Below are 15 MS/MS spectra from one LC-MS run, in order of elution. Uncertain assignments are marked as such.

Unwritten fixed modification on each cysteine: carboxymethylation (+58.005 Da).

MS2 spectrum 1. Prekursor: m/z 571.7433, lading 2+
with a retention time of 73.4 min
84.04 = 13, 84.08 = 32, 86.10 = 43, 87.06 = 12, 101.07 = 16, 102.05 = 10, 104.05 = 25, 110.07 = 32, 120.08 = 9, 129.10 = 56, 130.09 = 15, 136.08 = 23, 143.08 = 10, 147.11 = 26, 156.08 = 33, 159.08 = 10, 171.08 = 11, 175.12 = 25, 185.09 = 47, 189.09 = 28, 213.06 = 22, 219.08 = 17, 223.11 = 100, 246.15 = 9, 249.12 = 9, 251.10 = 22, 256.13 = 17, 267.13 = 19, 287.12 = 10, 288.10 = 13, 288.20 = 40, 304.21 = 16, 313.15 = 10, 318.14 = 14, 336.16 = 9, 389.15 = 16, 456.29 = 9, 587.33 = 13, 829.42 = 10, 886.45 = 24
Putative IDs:
1. SYSSSSGSLMH, 25%
Matched peaks: 86.10 (imm(L/I)), 104.05 (imm(M)), 110.07 (imm(H)), 136.08 (imm(Y)), 156.08 (y1), 223.11 (a2), 251.10 (b2), 287.12 (y2)

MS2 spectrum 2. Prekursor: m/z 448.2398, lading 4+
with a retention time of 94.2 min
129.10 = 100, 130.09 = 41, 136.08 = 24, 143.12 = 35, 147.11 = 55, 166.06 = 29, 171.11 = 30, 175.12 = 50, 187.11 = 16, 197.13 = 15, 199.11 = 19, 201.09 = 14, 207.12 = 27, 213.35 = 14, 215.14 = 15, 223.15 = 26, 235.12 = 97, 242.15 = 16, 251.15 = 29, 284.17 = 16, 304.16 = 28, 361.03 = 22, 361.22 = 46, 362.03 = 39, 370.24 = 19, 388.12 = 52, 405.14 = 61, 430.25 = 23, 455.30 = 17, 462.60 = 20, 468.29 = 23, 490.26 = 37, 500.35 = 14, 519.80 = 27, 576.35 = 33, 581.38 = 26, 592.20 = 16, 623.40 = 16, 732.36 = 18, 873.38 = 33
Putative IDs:
1. KCDPHIGLLHR(+28.03)GTEK, 35%
Matched peaks: 129.10 (y1-H2O), 130.09 (y1-NH3), 147.11 (y1), 388.12 (b3-NH3), 405.14 (b3), 430.25 (y11 3+), 462.60 (y12 3+), 519.80 (y9 2+), 576.35 (y10 2+)

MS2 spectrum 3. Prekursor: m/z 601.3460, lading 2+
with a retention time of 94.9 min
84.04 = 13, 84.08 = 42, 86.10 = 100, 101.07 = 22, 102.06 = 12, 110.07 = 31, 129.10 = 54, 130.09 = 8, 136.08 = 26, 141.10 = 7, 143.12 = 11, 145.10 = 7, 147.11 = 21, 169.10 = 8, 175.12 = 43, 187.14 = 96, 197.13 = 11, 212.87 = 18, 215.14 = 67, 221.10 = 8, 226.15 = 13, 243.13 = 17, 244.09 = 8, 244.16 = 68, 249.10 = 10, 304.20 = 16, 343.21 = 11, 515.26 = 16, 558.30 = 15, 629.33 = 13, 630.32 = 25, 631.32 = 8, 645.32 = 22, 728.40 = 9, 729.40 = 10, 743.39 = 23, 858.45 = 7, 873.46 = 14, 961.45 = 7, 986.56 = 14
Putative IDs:
1. TIISDKEAVPK at M+1, 99%
Elemental formula: C53H93N13O18 | Species: Callithrix jacchus
Matched peaks: 84.04 (imm(E-H2O)), 84.08 (imm(K-NH3)), 86.10 (imm(L/I)), 102.06 (imm(E)), 129.10 (y1-H2O), 130.09 (y1-NH3), 147.11 (y1), 187.14 (a2), 197.13 (b2-H2O), 215.14 (b2), 226.15 (y2-H2O), 244.16 (y2), 858.45 (b8), 873.46 (y8), 986.56 (y9)

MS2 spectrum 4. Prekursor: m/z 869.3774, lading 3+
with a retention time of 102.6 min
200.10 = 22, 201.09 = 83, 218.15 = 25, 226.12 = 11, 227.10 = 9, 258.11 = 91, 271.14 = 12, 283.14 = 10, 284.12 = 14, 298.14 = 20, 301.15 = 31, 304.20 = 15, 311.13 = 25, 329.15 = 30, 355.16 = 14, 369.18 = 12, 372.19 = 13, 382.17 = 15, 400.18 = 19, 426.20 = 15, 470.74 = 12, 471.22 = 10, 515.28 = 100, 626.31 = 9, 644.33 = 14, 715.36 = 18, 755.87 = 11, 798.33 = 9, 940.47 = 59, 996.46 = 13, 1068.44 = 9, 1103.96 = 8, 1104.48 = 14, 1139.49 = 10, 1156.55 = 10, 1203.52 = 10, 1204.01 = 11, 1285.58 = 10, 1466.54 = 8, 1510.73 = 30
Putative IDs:
1. AEGAAAEEEGT(+79.97)PKESEPQAEPAEAK, 85%
Elemental formula: C104H165N28O48P | Species: Callithrix jacchus
Matched peaks: 200.10 (int. QA), 201.09 (b2), 218.15 (y2), 226.12 (int. PQ), 227.10 (int. EP), 258.11 (b3), 271.14 (int. GAAA), 298.14 (int. AEP), 301.15 (a4), 311.13 (b4-H2O), 329.15 (b4), 355.16 (int. EPQ), 369.18 (int. AEPA), 372.19 (a5), 382.17 (b5-H2O), 400.18 (b5), 426.20 (int. EPQA), 470.74 (y9 2+), 471.22 (b6), 515.28 (y5), 626.31 (y6-H2O), 644.33 (y6), 715.36 (y7), 755.87 (y14 2+), 940.47 (y9), 1068.44 (y19 2+), 1103.96 (y20 2+), 1139.49 (y21 2+), 1156.55 (y11), 1203.52 (y23 2+), 1285.58 (y12), 1510.73 (y14)

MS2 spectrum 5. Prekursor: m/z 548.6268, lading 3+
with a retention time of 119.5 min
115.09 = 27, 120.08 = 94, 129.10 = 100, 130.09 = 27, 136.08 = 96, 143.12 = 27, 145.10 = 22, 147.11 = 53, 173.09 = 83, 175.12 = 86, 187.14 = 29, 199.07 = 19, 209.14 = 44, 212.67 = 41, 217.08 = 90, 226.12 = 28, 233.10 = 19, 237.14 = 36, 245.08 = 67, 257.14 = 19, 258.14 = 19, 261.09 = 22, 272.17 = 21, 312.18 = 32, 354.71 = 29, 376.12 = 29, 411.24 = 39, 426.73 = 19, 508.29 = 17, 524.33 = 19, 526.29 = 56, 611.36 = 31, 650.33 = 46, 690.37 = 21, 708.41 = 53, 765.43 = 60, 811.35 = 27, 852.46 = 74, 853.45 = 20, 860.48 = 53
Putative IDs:
1. KPNSVPQELTATTEK at M+1, 90%
Elemental formula: C70H119N19O26 | Species: Callithrix jacchus
Matched peaks: 129.10 (y1-H2O), 130.09 (y1-NH3), 147.11 (y1), 258.14 (y2-H2O), 312.18 (b6 2+), 508.29 (b5-H2O), 526.29 (b5), 650.33 (y6)

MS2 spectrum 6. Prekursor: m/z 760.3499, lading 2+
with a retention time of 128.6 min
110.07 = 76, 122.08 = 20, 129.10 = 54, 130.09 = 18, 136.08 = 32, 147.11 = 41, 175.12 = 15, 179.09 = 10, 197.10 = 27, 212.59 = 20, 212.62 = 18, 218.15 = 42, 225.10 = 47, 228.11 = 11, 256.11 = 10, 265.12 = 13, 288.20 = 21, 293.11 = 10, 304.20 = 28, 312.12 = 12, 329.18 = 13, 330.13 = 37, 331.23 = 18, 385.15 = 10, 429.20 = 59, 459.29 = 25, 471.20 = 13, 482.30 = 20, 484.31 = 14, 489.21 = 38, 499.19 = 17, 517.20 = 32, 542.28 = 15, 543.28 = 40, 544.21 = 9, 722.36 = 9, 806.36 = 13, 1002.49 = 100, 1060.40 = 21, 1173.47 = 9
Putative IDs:
1. YESHPVCADLQAK at M+1, 99%
Elemental formula: C65H99N17O23S
Matched peaks: 110.07 (imm(H)), 129.10 (y1-H2O), 130.09 (y1-NH3), 136.08 (imm(Y)), 147.11 (y1), 197.10 (int. SH-CO), 218.15 (y2), 225.10 (int. SH), 265.12 (a2), 293.11 (b2), 329.18 (y3-NH3), 459.29 (y4), 489.21 (a4), 499.19 (b4-H2O), 517.20 (b4), 544.21 (int. PVCAD), 806.36 (y7), 1002.49 (y9), 1060.40 (b9), 1173.47 (b10)

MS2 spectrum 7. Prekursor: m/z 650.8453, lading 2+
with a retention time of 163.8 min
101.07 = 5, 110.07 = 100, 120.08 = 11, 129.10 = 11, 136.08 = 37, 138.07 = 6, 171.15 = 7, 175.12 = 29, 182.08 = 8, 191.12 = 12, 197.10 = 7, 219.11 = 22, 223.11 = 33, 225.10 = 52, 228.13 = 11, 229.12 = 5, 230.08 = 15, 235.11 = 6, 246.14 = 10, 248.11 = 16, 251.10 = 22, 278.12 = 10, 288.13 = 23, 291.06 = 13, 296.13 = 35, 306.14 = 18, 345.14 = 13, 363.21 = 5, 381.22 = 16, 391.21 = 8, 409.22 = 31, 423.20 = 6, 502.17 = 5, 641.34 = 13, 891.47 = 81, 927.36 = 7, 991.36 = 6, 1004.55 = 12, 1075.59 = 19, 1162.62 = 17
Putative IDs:
1. HSALPSGSLQFR at M+1, 90%
Elemental formula: C57H90N18O17 | Species: Callithrix jacchus
Matched peaks: 101.07 (imm(Q)), 110.07 (imm(H)), 120.08 (imm(F)), 175.12 (y1), 197.10 (a2), 225.10 (b2), 278.12 (b3-H2O), 296.13 (b3), 381.22 (a4), 391.21 (b4-H2O), 409.22 (b4), 641.34 (parent-H2O 2+), 891.47 (y8), 1004.55 (y9), 1075.59 (y10), 1162.62 (y11)

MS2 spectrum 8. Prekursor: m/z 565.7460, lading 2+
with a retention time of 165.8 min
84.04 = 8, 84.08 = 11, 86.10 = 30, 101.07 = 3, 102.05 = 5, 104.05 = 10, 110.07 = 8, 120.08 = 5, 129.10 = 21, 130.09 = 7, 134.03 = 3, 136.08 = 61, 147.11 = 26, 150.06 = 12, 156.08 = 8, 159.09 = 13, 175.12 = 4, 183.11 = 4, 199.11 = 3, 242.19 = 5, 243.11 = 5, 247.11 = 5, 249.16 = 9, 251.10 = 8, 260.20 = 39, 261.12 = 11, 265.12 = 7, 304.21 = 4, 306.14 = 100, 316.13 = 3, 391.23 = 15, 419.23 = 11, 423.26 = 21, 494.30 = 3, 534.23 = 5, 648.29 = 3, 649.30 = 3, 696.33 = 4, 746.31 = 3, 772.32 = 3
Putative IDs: no peptide assigned

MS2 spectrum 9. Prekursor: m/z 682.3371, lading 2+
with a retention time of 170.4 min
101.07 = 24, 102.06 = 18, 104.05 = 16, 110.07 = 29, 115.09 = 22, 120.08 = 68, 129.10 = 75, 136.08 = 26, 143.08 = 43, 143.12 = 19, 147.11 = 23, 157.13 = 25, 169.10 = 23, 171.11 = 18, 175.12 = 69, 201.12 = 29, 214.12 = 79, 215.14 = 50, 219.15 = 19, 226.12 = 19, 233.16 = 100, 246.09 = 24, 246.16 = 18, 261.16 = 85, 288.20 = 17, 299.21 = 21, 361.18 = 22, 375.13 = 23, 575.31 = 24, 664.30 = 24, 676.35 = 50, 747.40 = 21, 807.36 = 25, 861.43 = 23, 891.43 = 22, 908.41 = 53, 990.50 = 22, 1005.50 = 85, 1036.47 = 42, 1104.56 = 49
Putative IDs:
1. AAAIQTMSLDADR at M+1, 99%
Elemental formula: C55H95N17O21S | Species: Callithrix jacchus
Matched peaks: 101.07 (imm(Q)), 104.05 (imm(M)), 115.09 (a2), 143.08 (b2), 175.12 (y1), 214.12 (b3), 361.18 (y3), 807.36 (y7), 908.41 (y8), 1036.47 (y9)

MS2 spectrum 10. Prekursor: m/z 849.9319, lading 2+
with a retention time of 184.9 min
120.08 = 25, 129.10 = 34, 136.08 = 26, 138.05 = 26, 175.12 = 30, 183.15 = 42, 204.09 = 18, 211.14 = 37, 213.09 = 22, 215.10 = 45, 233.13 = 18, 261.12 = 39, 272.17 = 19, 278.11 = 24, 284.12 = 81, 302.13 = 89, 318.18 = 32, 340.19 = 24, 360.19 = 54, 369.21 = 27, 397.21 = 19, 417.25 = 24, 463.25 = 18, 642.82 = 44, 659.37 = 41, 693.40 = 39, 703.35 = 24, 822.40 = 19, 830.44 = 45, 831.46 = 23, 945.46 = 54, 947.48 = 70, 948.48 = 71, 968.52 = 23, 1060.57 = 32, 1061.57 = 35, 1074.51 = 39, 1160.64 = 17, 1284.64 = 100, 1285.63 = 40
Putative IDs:
1. VDSLPLEN(+0.98)GNPVNTTK, 98%
Elemental formula: C72H119N19O28 | Species: Callithrix jacchus
Matched peaks: 129.10 (y1-H2O), 215.10 (b2), 284.12 (b3-H2O), 302.13 (b3), 340.19 (int. PLE), 397.21 (b4-H2O), 463.25 (y4), 642.82 (y12 2+), 659.37 (y6), 830.44 (y8), 945.46 (y9), 1074.51 (y10), 1284.64 (y12)

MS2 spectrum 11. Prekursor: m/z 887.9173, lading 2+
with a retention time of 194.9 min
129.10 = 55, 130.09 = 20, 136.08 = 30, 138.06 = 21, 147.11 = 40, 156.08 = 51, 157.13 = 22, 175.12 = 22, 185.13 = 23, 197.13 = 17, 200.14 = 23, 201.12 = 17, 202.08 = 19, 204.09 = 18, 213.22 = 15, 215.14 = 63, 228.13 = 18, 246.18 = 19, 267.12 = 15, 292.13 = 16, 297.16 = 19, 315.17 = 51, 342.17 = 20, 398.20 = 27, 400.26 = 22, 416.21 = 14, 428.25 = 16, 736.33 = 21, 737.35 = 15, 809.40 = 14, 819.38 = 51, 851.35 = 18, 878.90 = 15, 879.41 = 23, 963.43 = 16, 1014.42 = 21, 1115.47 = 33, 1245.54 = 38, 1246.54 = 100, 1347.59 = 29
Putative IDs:
1. ISNITPADAGTYYCVK at M+1, 85%
Elemental formula: C78H120N18O27S
Matched peaks: 129.10 (y1-H2O), 130.09 (y1-NH3), 136.08 (imm(Y)), 147.11 (y1), 201.12 (b2), 246.18 (y2), 297.16 (b3-H2O), 315.17 (b3), 400.26 (a4), 416.21 (int. SNIT), 428.25 (b4), 878.90 (parent-NH3 2+), 879.41 (parent-NH3 2+ isotope), 1245.54 (y11), 1246.54 (y11 isotope)

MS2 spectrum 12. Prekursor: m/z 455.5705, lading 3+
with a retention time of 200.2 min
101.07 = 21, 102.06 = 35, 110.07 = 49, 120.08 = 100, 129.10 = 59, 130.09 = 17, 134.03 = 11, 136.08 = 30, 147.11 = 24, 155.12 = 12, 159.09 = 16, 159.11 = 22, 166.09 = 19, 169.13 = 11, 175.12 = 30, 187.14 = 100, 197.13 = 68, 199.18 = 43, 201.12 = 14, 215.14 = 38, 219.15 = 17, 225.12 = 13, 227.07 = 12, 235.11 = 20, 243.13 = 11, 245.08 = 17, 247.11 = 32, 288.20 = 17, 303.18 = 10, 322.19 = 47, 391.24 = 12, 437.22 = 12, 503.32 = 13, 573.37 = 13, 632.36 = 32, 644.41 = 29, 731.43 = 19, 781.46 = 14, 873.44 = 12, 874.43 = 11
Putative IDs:
1. ELEDFVEDLKK, 95%
Elemental formula: C61H97N13O22
Matched peaks: 102.06 (a1), 120.08 (imm(F)), 129.10 (y1-H2O), 130.09 (y1-NH3), 147.11 (y1), 215.14 (a2), 225.12 (b2-H2O), 243.13 (b2), 503.32 (y4), 632.36 (y5), 731.43 (y6)

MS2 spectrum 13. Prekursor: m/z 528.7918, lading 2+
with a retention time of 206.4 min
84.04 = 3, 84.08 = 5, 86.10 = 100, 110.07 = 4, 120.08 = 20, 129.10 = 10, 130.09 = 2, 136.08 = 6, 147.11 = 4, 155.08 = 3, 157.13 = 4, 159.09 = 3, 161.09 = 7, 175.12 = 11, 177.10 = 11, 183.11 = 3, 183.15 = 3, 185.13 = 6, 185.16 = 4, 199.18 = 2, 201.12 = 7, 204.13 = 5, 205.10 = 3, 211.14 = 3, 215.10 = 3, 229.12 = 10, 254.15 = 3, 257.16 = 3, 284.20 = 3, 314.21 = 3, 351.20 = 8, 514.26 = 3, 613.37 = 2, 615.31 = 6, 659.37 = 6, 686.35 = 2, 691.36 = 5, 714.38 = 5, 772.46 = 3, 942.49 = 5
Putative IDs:
1. IDLVTYFGK at M+1, 99%
Elemental formula: C51H78N10O14 | Species: Callithrix jacchus
Matched peaks: 84.08 (imm(K-NH3)), 86.10 (imm(L/I)), 120.08 (imm(F)), 129.10 (y1-H2O), 130.09 (y1-NH3), 136.08 (imm(Y)), 147.11 (y1), 177.10 (int. FG-CO), 201.12 (a2), 204.13 (y2), 205.10 (int. FG), 229.12 (b2), 314.21 (a3), 351.20 (y3), 514.26 (y4), 615.31 (y5), 714.38 (y6), 942.49 (y8)

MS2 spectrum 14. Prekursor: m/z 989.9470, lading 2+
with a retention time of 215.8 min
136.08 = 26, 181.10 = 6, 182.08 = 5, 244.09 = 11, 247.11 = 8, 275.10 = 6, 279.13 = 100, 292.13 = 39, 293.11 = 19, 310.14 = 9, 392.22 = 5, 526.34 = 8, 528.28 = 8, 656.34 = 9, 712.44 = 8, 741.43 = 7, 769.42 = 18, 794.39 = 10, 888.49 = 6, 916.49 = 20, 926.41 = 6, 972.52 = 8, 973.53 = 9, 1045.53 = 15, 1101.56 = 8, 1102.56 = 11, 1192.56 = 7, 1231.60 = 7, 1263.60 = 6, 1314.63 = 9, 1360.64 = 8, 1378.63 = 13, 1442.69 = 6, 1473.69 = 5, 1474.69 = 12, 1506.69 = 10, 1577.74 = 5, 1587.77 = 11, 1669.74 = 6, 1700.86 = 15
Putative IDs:
1. ERLEQLFEM(+15.99)ADQYQY, 99%
Elemental formula: C87H127N21O30S | Species: Callithrix jacchus
Matched peaks: 136.08 (imm(Y)), 182.08 (y1), 292.13 (y2-H2O), 293.11 (y2-NH3), 310.14 (y2), 528.28 (b4), 656.34 (b5), 741.43 (a6), 769.42 (b6), 888.49 (a7), 916.49 (b7), 1045.53 (b8), 1192.56 (b9), 1263.60 (b10), 1314.63 (b11-CH4SO), 1378.63 (b11), 1442.69 (b12-CH4SO), 1506.69 (b12), 1669.74 (b13)

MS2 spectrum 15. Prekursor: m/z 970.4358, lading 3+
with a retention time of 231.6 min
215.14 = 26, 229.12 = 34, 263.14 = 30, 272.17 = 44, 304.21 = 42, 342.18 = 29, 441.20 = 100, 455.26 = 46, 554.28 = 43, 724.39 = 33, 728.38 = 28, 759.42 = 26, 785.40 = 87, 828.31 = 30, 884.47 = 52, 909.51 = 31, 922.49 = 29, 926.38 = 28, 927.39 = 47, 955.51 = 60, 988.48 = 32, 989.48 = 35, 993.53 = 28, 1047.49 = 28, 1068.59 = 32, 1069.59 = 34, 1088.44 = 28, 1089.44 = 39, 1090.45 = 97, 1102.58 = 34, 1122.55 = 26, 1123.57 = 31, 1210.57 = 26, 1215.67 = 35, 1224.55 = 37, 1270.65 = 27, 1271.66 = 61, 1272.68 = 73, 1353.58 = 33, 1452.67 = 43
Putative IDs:
1. LEQEFTECFSAIVEGDSFEEIYHK at M+1, 60%
Matched peaks: 215.14 (a2), 1224.55 (y10), 1353.58 (y11), 1452.67 (y12)

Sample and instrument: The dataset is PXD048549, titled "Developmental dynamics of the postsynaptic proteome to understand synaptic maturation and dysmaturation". Organisms in this study: Callithrix jacchus and Mus musculus. The study tracks how the protein composition of the postsynaptic density changes during brain development in mice (2 to 12 weeks) and common marmosets (0 to 24 months) using label-free proteomics of purified postsynaptic density fractions. This dataset holds a single marmoset brain run, so it supports no within-dataset comparison. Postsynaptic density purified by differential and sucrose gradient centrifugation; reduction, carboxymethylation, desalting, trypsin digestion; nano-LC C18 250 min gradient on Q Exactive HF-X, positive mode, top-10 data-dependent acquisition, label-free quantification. Experimental condition: health: normal; time: adult; extract: postsynaptic density fraction. The protease used was trypsin. MS2 spectra: HCD, acquired on Q Exactive HF-X.